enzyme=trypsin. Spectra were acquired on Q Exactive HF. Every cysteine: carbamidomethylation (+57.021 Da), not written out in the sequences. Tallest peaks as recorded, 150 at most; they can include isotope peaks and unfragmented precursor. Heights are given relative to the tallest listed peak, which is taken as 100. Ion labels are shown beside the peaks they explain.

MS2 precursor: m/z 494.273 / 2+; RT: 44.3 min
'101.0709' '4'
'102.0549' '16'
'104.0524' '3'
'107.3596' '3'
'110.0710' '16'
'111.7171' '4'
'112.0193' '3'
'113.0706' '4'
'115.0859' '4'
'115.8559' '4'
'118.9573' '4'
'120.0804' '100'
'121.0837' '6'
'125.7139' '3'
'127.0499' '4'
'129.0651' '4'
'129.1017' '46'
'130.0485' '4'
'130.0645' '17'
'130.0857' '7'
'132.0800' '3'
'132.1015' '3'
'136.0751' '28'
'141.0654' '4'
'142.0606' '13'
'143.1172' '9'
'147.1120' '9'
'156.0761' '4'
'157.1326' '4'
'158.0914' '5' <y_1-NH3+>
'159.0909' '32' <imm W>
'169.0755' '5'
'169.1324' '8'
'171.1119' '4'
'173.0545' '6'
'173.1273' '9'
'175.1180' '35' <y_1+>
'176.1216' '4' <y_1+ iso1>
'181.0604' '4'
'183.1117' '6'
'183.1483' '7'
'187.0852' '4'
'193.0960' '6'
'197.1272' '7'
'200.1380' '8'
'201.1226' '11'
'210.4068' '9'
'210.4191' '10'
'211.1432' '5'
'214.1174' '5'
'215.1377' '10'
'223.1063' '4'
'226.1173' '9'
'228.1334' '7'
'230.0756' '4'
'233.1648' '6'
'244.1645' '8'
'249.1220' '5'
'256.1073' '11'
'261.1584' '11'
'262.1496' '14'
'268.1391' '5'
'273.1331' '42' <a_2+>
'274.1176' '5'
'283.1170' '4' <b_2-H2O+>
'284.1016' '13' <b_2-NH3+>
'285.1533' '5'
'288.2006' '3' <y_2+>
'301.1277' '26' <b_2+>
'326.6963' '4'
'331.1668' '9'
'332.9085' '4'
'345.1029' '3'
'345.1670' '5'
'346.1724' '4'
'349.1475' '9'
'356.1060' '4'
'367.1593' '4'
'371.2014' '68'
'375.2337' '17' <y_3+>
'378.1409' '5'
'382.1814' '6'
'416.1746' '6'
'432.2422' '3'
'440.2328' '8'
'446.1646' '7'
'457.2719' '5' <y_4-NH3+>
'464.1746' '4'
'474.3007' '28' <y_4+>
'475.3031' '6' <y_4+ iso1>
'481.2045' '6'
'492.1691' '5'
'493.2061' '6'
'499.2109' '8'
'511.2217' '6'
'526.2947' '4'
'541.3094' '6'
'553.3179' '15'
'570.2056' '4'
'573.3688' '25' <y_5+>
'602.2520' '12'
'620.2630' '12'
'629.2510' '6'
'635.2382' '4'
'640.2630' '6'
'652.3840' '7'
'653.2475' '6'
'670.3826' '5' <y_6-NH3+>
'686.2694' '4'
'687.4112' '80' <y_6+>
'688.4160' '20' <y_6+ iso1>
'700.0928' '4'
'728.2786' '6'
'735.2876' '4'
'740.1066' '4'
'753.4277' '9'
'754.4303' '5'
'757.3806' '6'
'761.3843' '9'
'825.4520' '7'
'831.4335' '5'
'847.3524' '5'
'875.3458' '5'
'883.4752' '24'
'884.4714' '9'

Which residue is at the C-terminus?
R, that is, arginine.

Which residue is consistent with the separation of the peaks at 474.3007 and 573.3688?
That is a gap of 99.0681, so it matches valine (V) (residue mass 99.0684).

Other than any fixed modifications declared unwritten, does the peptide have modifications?
No.

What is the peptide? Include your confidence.
1) NWNVVSLR: secure

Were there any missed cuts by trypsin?
The peptide contains none.

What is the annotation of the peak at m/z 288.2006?
The signal at m/z 288.2006 corresponds to y_2+, namely the last 2 residues (LR), charge 1+.

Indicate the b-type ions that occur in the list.
b2.

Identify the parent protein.
UDP-glucose 4-epimerase (LOC116288782, A0A6P8H534, Actinia tenebrosa), residues 177 to 184.